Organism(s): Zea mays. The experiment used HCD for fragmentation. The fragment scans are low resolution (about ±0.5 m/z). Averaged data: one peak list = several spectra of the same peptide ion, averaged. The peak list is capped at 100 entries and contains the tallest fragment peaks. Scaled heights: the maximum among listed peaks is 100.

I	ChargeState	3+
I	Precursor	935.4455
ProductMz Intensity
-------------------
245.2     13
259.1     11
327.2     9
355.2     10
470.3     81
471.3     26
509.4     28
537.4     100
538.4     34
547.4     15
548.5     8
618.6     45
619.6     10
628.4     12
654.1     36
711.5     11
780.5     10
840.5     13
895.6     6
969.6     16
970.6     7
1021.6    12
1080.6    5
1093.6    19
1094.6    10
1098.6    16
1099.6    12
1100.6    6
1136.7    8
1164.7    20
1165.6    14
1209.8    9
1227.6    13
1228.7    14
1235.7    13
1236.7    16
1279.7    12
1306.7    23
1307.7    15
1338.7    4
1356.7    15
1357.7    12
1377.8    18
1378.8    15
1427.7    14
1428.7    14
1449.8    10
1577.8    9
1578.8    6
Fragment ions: y4+ at 470.3, y6+ +QL at 711.5, y7+ +E at 840.5, y8+ +E at 969.6, y9+ +E at 1098.6, y10+ +E at 1227.6, y11+ +E at 1356.7, y12+ +A at 1427.7, b3+ +RGL at 327.2, b5+ +PI at 537.4, b11+ at 1093.6, b11++ at 547.4, b12+ +A at 1164.7, b13+ +A at 1235.7, b13++ at 618.6, b14+ +A at 1306.7, b14++ at 654.1, b15+ +A at 1377.8, b17+ +AE at 1577.8, y3-H2O+ at 355.2, y9-H2O+ at 1080.6, y11-H2O+ at 1338.7, b17-H2O++ at 780.5, a5+ at 509.4, a12+ at 1136.7, y4+ isotope at 471.3, b5+ isotope at 538.4, y8+ isotope at 970.6, b11+ isotope at 1094.6, y9+ isotope at 1099.6, b12+ isotope at 1165.6, b14+ isotope at 1307.7, y11+ isotope at 1357.7, b15+ isotope at 1378.8, y12+ isotope at 1428.7, b17+ isotope at 1578.8
Proposed sequence: RGLPIPGDDDGAAAAAEEEEEQLPEPK
ID confidence: high, 99%
PTMs: none
Chemical formula: C118H186N32O47
Share of listed intensity explained: 84%